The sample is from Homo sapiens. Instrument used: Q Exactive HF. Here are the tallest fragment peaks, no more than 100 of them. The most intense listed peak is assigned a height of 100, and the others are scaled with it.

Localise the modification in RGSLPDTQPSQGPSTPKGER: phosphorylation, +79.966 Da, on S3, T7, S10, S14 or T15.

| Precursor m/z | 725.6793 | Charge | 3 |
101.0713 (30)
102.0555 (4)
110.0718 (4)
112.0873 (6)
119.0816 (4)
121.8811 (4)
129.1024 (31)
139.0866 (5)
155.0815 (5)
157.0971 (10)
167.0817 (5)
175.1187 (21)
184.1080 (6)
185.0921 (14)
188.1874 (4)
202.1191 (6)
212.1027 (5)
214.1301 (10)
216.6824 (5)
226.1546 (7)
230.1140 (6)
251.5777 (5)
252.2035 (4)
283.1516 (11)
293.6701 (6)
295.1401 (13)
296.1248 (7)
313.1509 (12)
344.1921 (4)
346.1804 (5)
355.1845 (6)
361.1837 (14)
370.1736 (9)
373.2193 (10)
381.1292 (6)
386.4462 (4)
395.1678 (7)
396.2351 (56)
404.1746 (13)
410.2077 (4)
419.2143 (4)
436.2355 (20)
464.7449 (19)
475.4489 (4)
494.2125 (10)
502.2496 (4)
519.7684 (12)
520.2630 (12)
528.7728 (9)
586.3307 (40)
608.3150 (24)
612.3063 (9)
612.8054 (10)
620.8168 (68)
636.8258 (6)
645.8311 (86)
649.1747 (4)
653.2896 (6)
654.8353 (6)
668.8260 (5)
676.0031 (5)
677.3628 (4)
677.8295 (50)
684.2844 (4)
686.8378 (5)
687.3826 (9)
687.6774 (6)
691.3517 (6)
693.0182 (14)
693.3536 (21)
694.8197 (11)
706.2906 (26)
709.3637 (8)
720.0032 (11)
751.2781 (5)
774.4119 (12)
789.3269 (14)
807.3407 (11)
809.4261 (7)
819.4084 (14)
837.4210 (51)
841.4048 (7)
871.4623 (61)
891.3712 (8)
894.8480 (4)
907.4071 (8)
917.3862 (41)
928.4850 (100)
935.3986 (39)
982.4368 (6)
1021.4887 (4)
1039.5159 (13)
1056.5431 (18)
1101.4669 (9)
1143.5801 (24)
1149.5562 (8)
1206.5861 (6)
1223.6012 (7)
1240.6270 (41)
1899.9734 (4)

Looking at b4 at 494.2125, b6 at 706.2906 and y16^2 at 841.4048, the match is with S3, not with T7. When tested against y12^2 at 620.8168, b8 at 935.3986 and y12 at 1240.6270, the placement at S3 holds and the placement at S10 does not. The modification must be on S3, not on S14, to fit y12^2 at 620.8168, y8 at 871.4623 and y9 at 928.4850. The modification sits at S3, so the peptide is RGS(ph)LPDTQPSQGPSTPKGER.

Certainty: 0.99
Ions assigned: 175.1187: y1; 361.1837: y3; 586.3307: y5; 293.6701: y5^2; 687.3826: y6; 344.1921: y6^2; 774.4119: y7; 871.4623: y8; 436.2355: y8^2; 928.4850: y9; 464.7449: y9^2; 1056.5431: y10; 528.7728: y10^2; 1143.5801: y11; 1240.6270: y12; 620.8168: y12^2; 841.4048: y16^2; 214.1301: b2; 381.1292: b3; 494.2125: b4; 706.2906: b6; 807.3407: b7; 404.1746: b7^2; 935.3986: b8; 1039.5159: y10-NH3; 519.7684: y10-H2O^2; 520.2630: y10-NH3^2; 1223.6012: y12-NH3; 612.3063: y12-NH3^2; 283.1516: b3-H3PO4; 396.2351: b4-H3PO4; 608.3150: b6-H3PO4; 709.3637: b7-H3PO4; 789.3269: b7-H2O; 355.1845: b7-H3PO4^2; 395.1678: b7-H2O^2; 837.4210: b8-H3PO4; 917.3862: b8-H2O; 419.2143: b8-H3PO4^2; 1101.4669: b10-H2O; 1149.5562: b11-H3PO4; 1206.5861: b12-H3PO4; 907.4071: a8; 693.0182: parent-H3PO4^3; 720.0032: parent-NH3^3; 155.0815: int GP; 157.0971: int PS-CO; 167.0817: int PS-H2O; 185.0921: int PS; 202.1191: int TQ-CO; 212.1027: int TQ-H2O; 226.1546: int PK; 230.1140: int TQ; 295.1401: int QPS-H2O; 313.1509: int QPS; 370.1736: int PSQG; 101.0713: Q immonium; 102.0555: E immonium; 112.0873: R-NH3 immonium; 612.8054: y12-NH3^2 M+1; 693.3536: parent-H3PO4^3 M+1